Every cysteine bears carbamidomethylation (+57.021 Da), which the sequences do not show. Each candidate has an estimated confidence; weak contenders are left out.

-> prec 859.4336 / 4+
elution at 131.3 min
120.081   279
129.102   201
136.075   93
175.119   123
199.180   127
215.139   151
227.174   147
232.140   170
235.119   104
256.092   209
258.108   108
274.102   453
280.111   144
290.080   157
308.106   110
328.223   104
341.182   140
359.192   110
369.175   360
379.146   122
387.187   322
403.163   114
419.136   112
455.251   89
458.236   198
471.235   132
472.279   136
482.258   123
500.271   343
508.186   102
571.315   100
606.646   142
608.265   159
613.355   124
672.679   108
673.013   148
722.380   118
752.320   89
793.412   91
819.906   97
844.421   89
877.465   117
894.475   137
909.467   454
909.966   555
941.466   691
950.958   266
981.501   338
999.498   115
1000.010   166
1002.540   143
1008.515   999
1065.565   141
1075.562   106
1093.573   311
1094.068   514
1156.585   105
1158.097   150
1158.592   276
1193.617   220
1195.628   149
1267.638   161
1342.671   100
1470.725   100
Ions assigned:
y1: 175.119
y2: 232.140
y4: 458.236
y5: 571.315
y8: 844.421
y9: 941.466
y9++: 471.235
y11: 1156.585
y12: 1342.671
y13: 1470.725
y16++: 909.467
y16+++: 606.646
y18++: 1008.515
y18+++: 672.679
y20++: 1093.573
y21++: 1158.097
y22++: 1193.617
b3: 274.102
b4: 387.187
b5: 500.271
b6: 613.355
y18-H2O++: 999.498
y18-NH3++: 1000.010
b3-H2O: 256.092
b4-H2O: 369.175
b5-H2O: 482.258
a4: 359.192
a5: 472.279
internal-LL-CO: 199.180
internal-TL: 215.139
internal-LL: 227.174
internal-PH: 235.119
internal-AEG: 258.108
internal-CF-CO: 280.111
internal-EC: 290.080
internal-CF: 308.106
internal-TLL: 328.223
internal-CFA: 379.146
internal-LEC: 403.163
internal-ECFA: 508.186
immonium F: 120.081
y18+++ M+1: 673.013
y16++ M+1: 909.966
y20++ M+1: 1094.068
y21++ M+1: 1158.592
Candidate: GDTLLLECFAEGLPTPHIQWSKPGSELPEGR
How sure: 99%
Modifications: only the fixed ones
Matched intensity: 78%
Cleavages seen: 18 of 30
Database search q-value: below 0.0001
Protein: Neural cell adhesion molecule L1-like protein (Chl1, P70232)
Residues whose order the peaks leave open: G1-T3, E7-F9, G12-L13, P14-T15, P16-I18, S21-K22, G24-E26, P28-E29

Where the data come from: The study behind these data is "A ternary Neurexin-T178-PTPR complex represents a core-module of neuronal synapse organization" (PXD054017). Organisms in this study: Mus musculus and Rattus norvegicus. Multi-epitope affinity purifications with many antibodies against synaptic proteins, using solubilized mouse brain membranes, were analysed by label-free MS to map trans-synaptic protein networks; IgG and target-knockout APs serve as negative controls. Knockdown of the tetraspanin T178B in cultured neurons tested its role in the Neurexin-T178-PTPR core module. Recorded for this sample: material: brain membrane fraction; treatment: none (input membranes); method: Q Exactive HF-X, HCD top25. The digest was prepared with trypsin. Fragmentation = HCD.